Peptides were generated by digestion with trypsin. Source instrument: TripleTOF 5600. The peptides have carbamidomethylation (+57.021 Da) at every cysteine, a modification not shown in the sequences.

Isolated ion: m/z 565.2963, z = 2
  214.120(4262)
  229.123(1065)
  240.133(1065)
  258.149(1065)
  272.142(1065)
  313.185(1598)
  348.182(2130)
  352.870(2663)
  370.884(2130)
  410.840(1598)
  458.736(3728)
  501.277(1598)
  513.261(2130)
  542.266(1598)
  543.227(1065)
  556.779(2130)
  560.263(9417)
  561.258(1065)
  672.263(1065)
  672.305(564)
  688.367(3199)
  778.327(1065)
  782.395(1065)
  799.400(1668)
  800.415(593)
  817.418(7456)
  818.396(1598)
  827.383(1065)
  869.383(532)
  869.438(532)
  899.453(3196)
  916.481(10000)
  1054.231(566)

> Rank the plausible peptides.
NVVEKPDSNK
Estimated confidence: very high, 99%

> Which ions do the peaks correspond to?
b2 214.120
b3 313.185
y3 348.182
y8²⁺ 458.736
y5-H2O 542.266
precursor-NH3²⁺ 556.779
y5 560.263
y6 688.367
b7 782.395
y7-H2O 799.400
y7 817.418
b8 869.438
y8-NH3 899.453
y8 916.481

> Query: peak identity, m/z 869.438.
m/z 869.438, ion b8, the first 8 residues (NVVEKPDS), charge 1+.

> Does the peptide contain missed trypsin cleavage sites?
It has none.

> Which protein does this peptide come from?
Chromobox 3 (A0A8C7V764), residues 124 to 133; it is shared, with other genes numbering 2.